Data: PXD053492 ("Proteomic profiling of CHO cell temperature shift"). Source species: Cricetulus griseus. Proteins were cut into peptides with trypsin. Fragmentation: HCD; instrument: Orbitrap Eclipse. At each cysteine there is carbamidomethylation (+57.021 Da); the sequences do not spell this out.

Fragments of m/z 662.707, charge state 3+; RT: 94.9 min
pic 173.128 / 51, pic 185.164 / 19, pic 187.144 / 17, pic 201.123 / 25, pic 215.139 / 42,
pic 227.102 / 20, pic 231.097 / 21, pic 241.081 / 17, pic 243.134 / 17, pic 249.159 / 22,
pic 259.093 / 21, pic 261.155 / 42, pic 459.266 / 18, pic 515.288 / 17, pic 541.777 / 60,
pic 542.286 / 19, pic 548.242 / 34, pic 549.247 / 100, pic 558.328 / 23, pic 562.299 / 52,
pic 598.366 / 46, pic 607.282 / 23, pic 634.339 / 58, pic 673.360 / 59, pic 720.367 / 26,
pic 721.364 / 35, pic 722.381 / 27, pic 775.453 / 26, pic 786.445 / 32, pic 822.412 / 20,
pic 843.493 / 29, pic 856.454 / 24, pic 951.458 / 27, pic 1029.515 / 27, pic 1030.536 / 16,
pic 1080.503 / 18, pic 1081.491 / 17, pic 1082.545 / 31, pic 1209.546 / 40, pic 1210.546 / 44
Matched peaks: 249.159 a2+, 459.266 y4+, 558.328 y5+, 673.360 y6+, 786.445 y7+, 843.493 b7+, 1029.515 y9+
Peptide call: LYKPEIVINELDVQVGR as its M+1 isotope
Probability correct: 0.90
Molecular formula: C90H149N23O27 | Explained intensity: 17% | Observed mass: 1985.099 Da (M+1 peak)